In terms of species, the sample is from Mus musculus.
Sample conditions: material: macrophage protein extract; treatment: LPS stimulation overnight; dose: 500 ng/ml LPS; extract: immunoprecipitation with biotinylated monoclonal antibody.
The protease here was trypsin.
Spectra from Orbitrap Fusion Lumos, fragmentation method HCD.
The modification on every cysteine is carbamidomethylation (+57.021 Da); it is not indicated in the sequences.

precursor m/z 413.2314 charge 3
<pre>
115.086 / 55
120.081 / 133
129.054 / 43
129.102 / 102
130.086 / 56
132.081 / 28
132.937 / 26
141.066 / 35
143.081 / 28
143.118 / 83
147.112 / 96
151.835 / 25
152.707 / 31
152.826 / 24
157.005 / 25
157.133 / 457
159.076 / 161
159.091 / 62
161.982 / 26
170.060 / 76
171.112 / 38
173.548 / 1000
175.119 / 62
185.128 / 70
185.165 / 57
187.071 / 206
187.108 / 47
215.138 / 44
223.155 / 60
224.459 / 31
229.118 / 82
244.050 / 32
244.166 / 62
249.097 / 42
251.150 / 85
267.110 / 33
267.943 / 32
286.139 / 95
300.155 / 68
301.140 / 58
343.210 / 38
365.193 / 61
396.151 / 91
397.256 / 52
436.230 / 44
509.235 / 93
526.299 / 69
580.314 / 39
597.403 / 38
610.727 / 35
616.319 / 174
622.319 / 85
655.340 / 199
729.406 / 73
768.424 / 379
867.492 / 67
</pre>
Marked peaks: {"147.112": "y1 +K", "397.256": "y3 +HL", "526.299": "y4 +E", "655.340": "y5 +E", "768.424": "y6 +L", "867.492": "y7 +V", "185.128": "b2 +AL", "300.155": "b3 +D", "129.102": "y1-H2O", "130.086": "y1-NH3", "157.133": "a2", "286.139": "int. DAV", "396.151": "int. EEH", "509.235": "int. LEEH"}
Candidate: ALDAVLEEHLK (very strong, 99%)
Chemical formula: C55H92N14O18
Explained intensity: 36%
Protein match: HEAT repeat-containing protein 1 (Heatr1, G3X9B1)
Residues: 439-449
Taxon: Mus musculus
Measured neutral mass: 1236.672 Da
Order not shown by the fragments: A1-L2, H9-L10